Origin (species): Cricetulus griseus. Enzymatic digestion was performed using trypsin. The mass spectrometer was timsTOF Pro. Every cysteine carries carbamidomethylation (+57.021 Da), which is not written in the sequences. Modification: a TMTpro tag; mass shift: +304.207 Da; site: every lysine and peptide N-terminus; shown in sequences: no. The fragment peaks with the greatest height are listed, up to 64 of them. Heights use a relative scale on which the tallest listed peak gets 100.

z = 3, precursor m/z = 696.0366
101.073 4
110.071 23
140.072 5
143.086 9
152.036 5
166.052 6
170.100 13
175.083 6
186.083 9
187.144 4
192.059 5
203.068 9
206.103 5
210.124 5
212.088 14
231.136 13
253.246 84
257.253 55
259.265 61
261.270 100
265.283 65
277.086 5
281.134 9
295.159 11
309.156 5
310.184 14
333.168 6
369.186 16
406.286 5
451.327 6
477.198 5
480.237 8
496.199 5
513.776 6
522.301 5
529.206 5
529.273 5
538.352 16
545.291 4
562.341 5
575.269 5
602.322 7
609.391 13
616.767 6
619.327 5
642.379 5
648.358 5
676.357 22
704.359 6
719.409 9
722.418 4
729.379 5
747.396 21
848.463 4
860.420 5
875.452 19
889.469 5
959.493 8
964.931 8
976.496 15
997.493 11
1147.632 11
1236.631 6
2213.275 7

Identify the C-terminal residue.
K, lysine.

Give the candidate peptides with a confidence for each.
QEGGAQTLGSDEASK [very high, 99%]

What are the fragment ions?
y1 = 451.327 | y2 = 538.352 | b2-NH3 = 545.291 | b3-NH3 = 602.322 | y3 = 609.391 | b3 = 619.327 | a4 = 648.358 | b4 = 676.357 | b5-H2O = 729.379 | b5 = 747.396 | b6 = 875.452 | b7-NH3 = 959.493 | b7 = 976.496 | y7 = 997.493